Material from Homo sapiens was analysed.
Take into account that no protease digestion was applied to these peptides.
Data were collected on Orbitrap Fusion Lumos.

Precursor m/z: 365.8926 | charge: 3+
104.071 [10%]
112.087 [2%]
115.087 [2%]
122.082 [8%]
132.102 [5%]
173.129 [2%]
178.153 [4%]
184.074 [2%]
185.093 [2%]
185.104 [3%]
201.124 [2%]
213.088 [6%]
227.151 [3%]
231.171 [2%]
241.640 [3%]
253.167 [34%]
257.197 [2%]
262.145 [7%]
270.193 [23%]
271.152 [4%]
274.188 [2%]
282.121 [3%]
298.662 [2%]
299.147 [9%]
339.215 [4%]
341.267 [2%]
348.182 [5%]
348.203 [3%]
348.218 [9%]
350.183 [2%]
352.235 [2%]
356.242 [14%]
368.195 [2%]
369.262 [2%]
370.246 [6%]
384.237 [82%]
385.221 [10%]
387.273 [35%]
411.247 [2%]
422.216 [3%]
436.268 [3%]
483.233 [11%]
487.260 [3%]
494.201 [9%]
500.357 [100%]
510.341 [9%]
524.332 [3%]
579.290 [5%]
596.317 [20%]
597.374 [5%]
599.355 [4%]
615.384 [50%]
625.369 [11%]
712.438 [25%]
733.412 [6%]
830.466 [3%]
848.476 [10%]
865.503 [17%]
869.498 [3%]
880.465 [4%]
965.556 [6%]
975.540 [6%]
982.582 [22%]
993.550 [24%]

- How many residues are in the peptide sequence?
  Its length is 9 residues.

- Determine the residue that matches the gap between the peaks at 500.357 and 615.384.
  Peak-to-peak difference 115.027; matches aspartate (D), residue mass 115.027.

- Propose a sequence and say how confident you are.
  LRNPDIRVL
Match probability: 0.99

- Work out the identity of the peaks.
  112.087 imm(R-NH3), 132.102 y1, 185.093 internal PD-CO, 213.088 internal PD, 231.171 y2, 253.167 b2-NH3, 270.193 b2, 271.152 internal RN, 298.662 b5(2+), 356.242 a3, 369.262 y3-H2O, 370.246 y3-NH3, 384.237 b3, 385.221 internal DIR, 387.273 y3, 483.233 internal RNPD, 500.357 y4, 579.290 b5-NH3, 596.317 b5, 597.374 y5-H2O, 615.384 y5, 712.438 y6, 848.476 b7-NH3, 865.503 b7, 965.556 y8-NH3, 982.582 y8